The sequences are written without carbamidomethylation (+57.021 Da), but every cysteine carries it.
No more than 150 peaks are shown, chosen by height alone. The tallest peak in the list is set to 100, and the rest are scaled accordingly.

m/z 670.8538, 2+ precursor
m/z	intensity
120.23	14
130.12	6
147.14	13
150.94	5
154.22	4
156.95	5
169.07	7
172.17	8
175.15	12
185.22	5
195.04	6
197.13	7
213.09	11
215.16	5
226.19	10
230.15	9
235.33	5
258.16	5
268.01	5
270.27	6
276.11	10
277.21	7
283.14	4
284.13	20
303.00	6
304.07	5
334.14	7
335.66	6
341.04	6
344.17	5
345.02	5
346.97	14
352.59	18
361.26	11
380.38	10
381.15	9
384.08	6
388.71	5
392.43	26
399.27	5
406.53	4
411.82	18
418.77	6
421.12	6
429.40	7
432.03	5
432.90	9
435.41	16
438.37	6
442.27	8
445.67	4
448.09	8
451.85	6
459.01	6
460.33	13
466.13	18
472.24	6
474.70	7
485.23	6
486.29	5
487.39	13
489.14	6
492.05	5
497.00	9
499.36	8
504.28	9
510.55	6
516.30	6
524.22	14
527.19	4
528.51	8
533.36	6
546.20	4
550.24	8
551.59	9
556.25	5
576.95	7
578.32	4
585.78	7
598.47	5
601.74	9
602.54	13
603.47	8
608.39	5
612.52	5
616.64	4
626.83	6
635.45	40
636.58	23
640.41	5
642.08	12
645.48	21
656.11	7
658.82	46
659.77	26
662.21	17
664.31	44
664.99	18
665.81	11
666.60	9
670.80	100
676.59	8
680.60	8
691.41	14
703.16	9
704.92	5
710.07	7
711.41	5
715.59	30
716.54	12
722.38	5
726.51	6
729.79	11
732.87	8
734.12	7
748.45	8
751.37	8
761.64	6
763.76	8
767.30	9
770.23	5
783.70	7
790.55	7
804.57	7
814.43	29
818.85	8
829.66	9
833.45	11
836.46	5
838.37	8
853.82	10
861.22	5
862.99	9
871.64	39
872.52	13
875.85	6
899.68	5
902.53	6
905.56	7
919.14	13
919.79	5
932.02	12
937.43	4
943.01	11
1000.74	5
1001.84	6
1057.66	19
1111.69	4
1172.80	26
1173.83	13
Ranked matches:
1) APDGEGVLQLWR [almost certain]
Formula: C60H93N17O18 | Calculated monoisotopic mass: 1339.6884 Da | Intensity explained: 21% | Backbone bonds with an ion: 10 of 11 | Measured neutral mass: 1339.693 Da | Residues the ladder does not order: Q9-L10
What each peak is: 169.07 = b2; 175.15 = y1; 284.13 = b3; 361.26 = y2; 442.27 = a5; 527.19 = b6; 602.54 = y4; 608.39 = b7-H2O; 635.45 = y11²⁺; 662.21 = parent-H2O²⁺; 715.59 = y5; 716.54 = y5+i; 814.43 = y6; 871.64 = y7; 872.52 = y7+i; 1000.74 = y8; 1057.66 = y9; 1172.80 = y10; 1173.83 = y10+i

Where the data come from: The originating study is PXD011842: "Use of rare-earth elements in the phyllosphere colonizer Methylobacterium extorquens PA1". Origin (species): Methylorubrum extorquens PA1. Recorded for this sample: strain: PA1; material: bacterial cells; setting: in planta (Arabidopsis thaliana phyllosphere). The protease used was trypsin. Fragment spectra were generated by HCD and measured on Orbitrap Fusion. MS2 resolution: low (0.5 m/z tolerance).